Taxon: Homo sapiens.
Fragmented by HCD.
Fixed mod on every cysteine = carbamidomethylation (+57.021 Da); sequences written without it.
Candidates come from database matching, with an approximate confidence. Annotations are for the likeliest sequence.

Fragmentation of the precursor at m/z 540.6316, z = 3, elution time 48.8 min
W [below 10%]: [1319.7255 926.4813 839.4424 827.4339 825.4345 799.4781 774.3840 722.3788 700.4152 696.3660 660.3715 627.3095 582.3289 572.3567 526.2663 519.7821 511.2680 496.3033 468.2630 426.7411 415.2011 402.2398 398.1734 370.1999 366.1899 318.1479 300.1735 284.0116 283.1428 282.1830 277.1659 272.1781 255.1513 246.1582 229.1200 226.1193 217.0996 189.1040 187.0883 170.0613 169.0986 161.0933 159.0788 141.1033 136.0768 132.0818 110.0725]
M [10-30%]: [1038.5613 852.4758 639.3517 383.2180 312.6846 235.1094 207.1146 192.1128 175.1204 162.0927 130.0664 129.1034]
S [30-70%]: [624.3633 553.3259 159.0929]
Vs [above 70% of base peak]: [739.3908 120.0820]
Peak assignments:
| m/z | ion |
|---|---|
| 175.1204 | y1 |
| 246.1582 | y2 |
| 383.2180 | y3 |
| 192.1128 | y3^2 |
| 496.3033 | y4 |
| 553.3259 | y5 |
| 277.1659 | y5^2 |
| 624.3633 | y6 |
| 312.6846 | y6^2 |
| 739.3908 | y7 |
| 370.1999 | y7^2 |
| 852.4758 | y8 |
| 426.7411 | y8^2 |
| 1038.5613 | y9 |
| 519.7821 | y9^2 |
| 1319.7255 | y12 |
| 660.3715 | y12^2 |
| 582.3289 | b6 |
| 366.1899 | y3-NH3 |
| 511.2680 | y9-NH3^2 |
| 283.1428 | b3-H2O |
| 226.1193 | b5-H2O^2 |
| 141.1033 | int. PA-CO |
| 169.0986 | int. PA |
| 229.1200 | int. LD |
| 272.1781 | int. IW-CO |
| 282.1830 | int. PAI |
| 300.1735 | int. IW |
| 415.2011 | int. WLD |
| 468.2630 | int. PAIW |
| 110.0725 | imm H |
| 159.0929 | imm W |
Sequence: GDKPAIWLDAGIHAR
How sure: 99%
Error: +9.2 ppm; Cleavages seen: 10 of 14; Protein match: Carboxypeptidase A2 (CPA2, P48052); Protein positions: 167-181; Organism: Homo sapiens